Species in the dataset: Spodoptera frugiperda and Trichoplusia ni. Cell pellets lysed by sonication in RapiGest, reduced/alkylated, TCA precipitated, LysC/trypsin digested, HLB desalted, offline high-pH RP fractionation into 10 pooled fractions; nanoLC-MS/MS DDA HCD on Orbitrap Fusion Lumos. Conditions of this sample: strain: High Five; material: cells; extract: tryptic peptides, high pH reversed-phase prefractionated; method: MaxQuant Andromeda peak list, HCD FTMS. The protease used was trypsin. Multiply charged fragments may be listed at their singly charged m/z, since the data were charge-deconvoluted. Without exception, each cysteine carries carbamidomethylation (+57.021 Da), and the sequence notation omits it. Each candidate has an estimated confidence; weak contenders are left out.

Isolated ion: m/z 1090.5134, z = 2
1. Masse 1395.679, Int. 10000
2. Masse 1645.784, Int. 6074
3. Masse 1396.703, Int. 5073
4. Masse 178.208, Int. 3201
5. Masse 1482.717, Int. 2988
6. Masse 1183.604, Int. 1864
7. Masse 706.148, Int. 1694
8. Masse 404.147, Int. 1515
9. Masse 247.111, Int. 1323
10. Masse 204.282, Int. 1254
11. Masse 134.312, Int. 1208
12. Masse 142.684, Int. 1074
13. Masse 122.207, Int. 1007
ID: EYEIYSPDTQEIYIFNR
ID confidence: 0.90
Not ruled out: nothing close
PTMs: none
Chemical formula: C100H142N22O33
Calculated monoisotopic mass: 2179.0110 Da
Precursor mass error: +0.6 ppm
Cleavages seen: 4 of 16
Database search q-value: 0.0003
Order taken from the database: E1-I4, P7-D8, T9-R17
Peak assignments:
m/z 404.147: b(3)-H2O+
m/z 1183.604: y(9)+
m/z 1395.679: y(11)+
m/z 1482.717: y(12)+
m/z 1645.784: y(13)+